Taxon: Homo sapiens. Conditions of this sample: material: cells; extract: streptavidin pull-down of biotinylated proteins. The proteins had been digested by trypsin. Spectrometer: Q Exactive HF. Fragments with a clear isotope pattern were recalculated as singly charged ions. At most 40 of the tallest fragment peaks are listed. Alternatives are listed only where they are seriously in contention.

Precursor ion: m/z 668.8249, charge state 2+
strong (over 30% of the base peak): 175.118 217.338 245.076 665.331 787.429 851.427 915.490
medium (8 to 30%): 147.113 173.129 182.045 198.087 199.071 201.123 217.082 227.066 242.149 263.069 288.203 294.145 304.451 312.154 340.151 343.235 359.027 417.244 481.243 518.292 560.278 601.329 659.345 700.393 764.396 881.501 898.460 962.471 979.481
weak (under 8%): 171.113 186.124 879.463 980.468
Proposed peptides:
  EDIQSVM(ox)TEIR	secure, 99%
Mods: oxidation on M7
Formula: C54H93N15O22S
Theoretical neutral mass: 1335.6340 Da
Intensity explained: 65%
Cleavages seen: 9 of 10
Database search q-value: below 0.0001
Source protein: Coatomer subunit beta (COPB1, P53618)
Taxon: Homo sapiens
Precursor neutral mass: 1335.635 Da
Fragment ions:
175.118 y1
217.082 a2
227.066 b2-18
242.149 internal-IQ
245.076 b2
288.203 y2
340.151 b3-18
417.244 y3
481.243 y8-18^2+
518.292 y4
601.329 y5-64
665.331 y5
700.393 y6-64
764.396 y6
787.429 y7-64
851.427 y7
915.490 y8-64
979.481 y8